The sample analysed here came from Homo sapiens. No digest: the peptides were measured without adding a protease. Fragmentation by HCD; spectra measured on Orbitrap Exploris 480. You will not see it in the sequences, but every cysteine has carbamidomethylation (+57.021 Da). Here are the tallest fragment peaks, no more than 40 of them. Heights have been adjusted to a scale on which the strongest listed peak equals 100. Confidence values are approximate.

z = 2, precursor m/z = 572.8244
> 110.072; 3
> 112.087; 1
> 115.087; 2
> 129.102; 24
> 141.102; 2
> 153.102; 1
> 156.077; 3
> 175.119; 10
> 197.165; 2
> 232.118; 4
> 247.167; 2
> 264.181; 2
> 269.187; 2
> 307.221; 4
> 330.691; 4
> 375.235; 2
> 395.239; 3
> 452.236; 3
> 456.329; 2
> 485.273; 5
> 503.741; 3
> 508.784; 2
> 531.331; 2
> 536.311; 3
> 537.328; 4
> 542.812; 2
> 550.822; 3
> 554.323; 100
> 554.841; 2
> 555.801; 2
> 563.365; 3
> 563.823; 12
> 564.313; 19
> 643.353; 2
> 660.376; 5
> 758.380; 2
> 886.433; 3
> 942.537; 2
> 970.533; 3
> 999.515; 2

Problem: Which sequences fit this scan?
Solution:
- KLQDERTVR (0.99)

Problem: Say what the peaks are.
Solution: y1 = 175.119 | y3 = 375.235 | y5 = 660.376 | y5^2+ = 330.691 | y7^2+ = 452.236 | b4 = 485.273 | b8 = 970.533 | y5-17 = 643.353 | y6-17 = 758.380 | y7-17 = 886.433 | y8-17 = 999.515 | a8 = 942.537 | prec-18^2+ = 563.823 | prec-17^2+ = 564.313 | imm(R-17) = 112.087

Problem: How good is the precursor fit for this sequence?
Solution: Against the calculated m/z of 572.8253, the error is -1.5 ppm.

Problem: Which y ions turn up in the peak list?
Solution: y1, y3, y5 and y7.

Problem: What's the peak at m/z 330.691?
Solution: At m/z 330.691: y5^2+, corresponding to the last 5 residues (ERTVR), charge 2+.